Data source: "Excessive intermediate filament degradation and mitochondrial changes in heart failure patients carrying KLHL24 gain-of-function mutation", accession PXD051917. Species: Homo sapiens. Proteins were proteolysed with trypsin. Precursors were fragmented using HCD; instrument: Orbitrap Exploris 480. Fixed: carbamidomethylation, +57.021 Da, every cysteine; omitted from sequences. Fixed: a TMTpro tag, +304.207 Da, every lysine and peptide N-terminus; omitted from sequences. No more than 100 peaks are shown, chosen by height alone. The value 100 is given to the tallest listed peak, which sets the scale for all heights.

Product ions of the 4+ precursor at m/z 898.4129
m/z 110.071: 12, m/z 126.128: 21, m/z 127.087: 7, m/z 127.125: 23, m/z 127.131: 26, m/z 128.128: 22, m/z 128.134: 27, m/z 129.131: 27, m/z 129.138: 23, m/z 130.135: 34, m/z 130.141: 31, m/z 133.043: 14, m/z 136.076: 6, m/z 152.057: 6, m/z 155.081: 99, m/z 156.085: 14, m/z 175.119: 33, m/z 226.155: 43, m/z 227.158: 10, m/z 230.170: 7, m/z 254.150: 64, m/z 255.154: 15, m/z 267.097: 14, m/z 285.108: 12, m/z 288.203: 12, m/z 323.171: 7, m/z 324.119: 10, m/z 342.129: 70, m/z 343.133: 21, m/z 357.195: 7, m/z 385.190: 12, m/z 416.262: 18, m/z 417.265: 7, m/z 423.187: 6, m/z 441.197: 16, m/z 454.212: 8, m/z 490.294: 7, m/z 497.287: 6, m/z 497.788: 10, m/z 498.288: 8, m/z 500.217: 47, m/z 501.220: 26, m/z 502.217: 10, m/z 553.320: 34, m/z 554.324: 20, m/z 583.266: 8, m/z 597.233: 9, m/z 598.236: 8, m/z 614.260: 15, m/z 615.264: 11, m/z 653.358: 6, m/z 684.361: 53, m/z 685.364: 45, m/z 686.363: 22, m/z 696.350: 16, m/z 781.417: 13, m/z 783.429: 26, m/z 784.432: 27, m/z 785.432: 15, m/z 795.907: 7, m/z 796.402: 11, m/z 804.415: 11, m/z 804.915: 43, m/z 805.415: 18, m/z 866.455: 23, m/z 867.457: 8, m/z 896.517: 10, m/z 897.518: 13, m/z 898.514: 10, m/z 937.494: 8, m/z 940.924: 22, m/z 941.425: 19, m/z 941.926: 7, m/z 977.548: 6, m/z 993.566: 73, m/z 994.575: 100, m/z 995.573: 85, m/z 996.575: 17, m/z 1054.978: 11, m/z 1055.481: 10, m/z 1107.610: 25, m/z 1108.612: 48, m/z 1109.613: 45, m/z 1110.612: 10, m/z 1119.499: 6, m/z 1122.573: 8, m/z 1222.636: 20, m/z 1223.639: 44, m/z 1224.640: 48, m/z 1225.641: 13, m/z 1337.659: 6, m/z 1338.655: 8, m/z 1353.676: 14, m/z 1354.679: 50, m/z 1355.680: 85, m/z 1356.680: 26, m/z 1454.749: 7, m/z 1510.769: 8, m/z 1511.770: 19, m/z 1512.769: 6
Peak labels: imm H 110.071, reporter ion 126.128, reporter ion 127.125, reporter ion 127.131, reporter ion 128.128, reporter ion 128.134, reporter ion 129.131, reporter ion 129.138, reporter ion 130.135, reporter ion 130.141, imm C(cam) 133.043, imm Y 136.076, y1+ 175.119, b2+ 490.294, y4+ 583.266, b3+ 653.358, y5+ 696.350, b4+ 781.417, y7+ 866.455, y7+ M+1 867.457, y8+ 937.494, b14++ 940.924, b14++ M+1 941.425, b14++ M+2 941.926, b16++ 1054.978, b16++ M+1 1055.481, b17++ 1119.499, y10+ 1122.573
Possible identities: {"QGYQLAEDGHTCTDIDECAQGAGILCTFR": "90%"}
PTMs: only the fixed ones
Mass error: +0.8 ppm
Cleavages seen: 12 of 28
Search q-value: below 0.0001
Protein: Fibulin-2 (FBLN2, P98095)
Order not fixed by the main ion series: Q1-G2, L5-D14, I15-D16, C18-A19, Q20-G21, G23-I24, C26-F28